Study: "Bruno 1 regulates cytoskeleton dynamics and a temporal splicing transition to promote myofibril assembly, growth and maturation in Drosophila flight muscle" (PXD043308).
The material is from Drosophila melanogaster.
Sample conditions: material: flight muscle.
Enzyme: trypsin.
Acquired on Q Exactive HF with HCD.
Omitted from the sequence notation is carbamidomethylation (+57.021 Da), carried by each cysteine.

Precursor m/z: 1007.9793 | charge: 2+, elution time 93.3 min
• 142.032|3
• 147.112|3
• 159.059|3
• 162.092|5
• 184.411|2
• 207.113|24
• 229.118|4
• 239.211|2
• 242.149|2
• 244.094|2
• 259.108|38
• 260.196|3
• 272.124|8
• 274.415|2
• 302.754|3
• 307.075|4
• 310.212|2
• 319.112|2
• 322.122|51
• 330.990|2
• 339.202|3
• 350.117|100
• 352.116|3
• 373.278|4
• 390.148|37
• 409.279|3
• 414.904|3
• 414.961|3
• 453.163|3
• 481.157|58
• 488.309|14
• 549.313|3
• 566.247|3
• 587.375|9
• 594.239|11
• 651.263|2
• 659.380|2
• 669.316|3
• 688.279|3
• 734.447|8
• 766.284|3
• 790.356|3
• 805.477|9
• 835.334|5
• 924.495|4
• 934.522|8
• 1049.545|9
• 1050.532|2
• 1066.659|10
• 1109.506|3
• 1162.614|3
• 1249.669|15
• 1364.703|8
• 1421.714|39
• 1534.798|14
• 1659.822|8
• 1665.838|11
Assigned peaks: {"147.11": "y1", "260.20": "y2", "373.28": "y3", "488.31": "y4", "587.38": "y5", "734.45": "y6", "805.48": "y7", "934.52": "y8", "1049.55": "y9", "1249.67": "y11", "1364.70": "y12", "1421.71": "y13", "1534.80": "y14", "1665.84": "y15", "350.12": "b2", "481.16": "b3", "594.24": "b4", "651.26": "b5", "766.28": "b6", "162.09": "a1", "322.12": "a2", "453.16": "a3", "566.25": "a4", "229.12": "int LD"}
Peptide matches:
1. [+26.0157]-YCMIGDSLDEAFVDLIK (90%)
Theoretical neutral mass: 2013.9428 Da; Precursor error: +0.6 ppm; Protein: Tropomyosin-1, isoforms 33/34 (Tm1, P49455); Protein positions: 267-283; Order not shown by the fragments: Y1-C2, S7-L8